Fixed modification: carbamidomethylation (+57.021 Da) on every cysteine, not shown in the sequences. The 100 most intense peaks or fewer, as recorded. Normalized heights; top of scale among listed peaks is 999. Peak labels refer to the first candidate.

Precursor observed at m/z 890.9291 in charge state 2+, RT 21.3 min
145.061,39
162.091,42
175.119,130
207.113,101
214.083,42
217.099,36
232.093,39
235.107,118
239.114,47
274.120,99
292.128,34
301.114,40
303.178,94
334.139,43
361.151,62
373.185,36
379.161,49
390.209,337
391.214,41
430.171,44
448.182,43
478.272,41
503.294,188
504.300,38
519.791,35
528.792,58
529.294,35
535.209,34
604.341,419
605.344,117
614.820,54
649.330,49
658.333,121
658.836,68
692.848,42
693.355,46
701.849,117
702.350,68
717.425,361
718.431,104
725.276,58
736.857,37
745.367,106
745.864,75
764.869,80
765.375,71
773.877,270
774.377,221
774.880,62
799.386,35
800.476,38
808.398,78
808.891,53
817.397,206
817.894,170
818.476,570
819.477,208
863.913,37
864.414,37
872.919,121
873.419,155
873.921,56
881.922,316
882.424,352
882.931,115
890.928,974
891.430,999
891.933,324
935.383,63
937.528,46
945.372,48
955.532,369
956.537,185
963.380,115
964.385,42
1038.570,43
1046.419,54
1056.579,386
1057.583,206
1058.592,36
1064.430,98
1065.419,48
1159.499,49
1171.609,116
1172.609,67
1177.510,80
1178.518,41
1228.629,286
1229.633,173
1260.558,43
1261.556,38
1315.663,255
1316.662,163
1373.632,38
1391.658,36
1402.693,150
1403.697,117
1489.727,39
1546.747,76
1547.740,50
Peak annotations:
175.119	y1
303.178	y3
390.209	y4
503.294	y5
604.341	y6
717.425	y7
818.476	y8
955.532	y9
478.272	y9++
1056.579	y10
528.792	y10++
1171.609	y11
1228.629	y12
614.820	y12++
1315.663	y13
658.333	y13++
1402.693	y14
701.849	y14++
1489.727	y15
745.367	y15++
1546.747	y16
773.877	y16++
817.397	y17++
235.107	b2
292.128	b3
379.161	b4
725.276	b8
963.380	b10
1064.430	b11
1177.510	b12
373.185	y4-NH3
937.528	y9-H2O
1038.570	y10-H2O
519.791	y10-H2O++
649.330	y13-H2O++
692.848	y14-H2O++
736.857	y15-NH3++
764.869	y16-H2O++
217.099	b2-H2O
274.120	b3-H2O
361.151	b4-H2O
448.182	b5-H2O
535.209	b6-H2O
945.372	b10-H2O
1046.419	b11-H2O
1159.499	b12-H2O
1260.558	b13-H2O
1373.632	b14-H2O
207.113	a2
935.383	a10
881.922	prec-H2O++
890.928	prec++
145.061	internal SG
214.083	internal SGS-H2O
232.093	internal SGS
239.114	internal TH
391.214	y4 iso1
504.300	y5 iso1
529.294	y10++ iso1
605.344	y6 iso1
658.836	y13++ iso1
693.355	y14-H2O++ iso1
702.350	y14++ iso1
718.431	y7 iso1
745.864	y15++ iso1
765.375	y16-H2O++ iso1
774.377	y16++ iso1
774.880	y16++ iso2
817.894	y17++ iso1
819.477	y8 iso1
882.424	prec-H2O++ iso1
882.931	prec-H2O++ iso2
891.430	prec++ iso1
891.933	prec++ iso2
956.537	y9 iso1
964.385	b10 iso1
1057.583	y10 iso1
1058.592	y10 iso2
1172.609	y11 iso1
1178.518	b12 iso1
1229.633	y12 iso1
1261.556	b13-H2O iso1
1316.662	y13 iso1
1403.697	y14 iso1
1547.740	y16 iso1
Peptide candidates:
1. FSGSSSGN[Deamidated]THTLTISGAR [confident]
Mods: deamidation on N8; Molecular formula: C73H117N23O29; Precursor mass error: +2.7 ppm; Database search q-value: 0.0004

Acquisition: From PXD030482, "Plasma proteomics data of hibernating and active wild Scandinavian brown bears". This one is from Ursus arctos arctos. Plasma proteomics of wild subadult Scandinavian brown bears sampled during hibernation (winter) and in the active state (summer). Paired winter and summer samples from the same bears allow identification of proteins linked to hibernation physiology. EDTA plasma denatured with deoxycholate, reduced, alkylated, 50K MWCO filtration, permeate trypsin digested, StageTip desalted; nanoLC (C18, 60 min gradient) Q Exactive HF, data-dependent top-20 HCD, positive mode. Sample details: material: blood plasma (EDTA); extract: 50K MWCO filter permeate. Cleavage enzyme: trypsin. Fragmentation was carried out by HCD, with Q Exactive HF as the instrument.